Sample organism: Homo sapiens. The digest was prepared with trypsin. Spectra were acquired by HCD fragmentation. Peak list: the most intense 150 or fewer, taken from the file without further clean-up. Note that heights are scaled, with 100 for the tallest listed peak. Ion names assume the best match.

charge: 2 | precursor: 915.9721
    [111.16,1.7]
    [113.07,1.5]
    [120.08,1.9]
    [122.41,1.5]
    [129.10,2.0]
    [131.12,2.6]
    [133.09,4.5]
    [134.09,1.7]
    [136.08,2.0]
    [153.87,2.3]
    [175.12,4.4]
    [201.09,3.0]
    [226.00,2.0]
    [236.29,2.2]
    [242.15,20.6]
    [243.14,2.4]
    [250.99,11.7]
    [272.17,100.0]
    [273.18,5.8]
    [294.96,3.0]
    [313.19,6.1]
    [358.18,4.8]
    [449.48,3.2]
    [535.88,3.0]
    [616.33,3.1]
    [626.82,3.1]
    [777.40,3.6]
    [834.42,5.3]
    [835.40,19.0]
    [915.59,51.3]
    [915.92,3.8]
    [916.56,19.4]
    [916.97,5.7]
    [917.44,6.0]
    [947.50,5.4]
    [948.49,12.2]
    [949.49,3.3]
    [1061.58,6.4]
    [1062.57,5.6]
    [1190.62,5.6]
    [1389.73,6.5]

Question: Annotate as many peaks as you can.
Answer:
* 175.12 = y1 +R
* 272.17 = y2 +P
* 835.40 = y7
* 948.49 = y8 +L
* 1061.58 = y9 +L
* 1190.62 = y10 +E
* 1389.73 = y12 +AQ
* 242.15 = b2 +LQ
* 313.19 = b3 +A
* 201.09 = int. AE
* 243.14 = int. EL
* 136.08 = immonium Y
* 273.18 = y2+i

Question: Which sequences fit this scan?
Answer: LQAEAQELLGYQ(+0.98)VDPR
Probability: 0.99

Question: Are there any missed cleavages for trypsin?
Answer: There are none.

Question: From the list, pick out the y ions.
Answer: y1, y2, y7, y8, y9, y10 and y12.

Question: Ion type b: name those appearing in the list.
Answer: b2 and b3.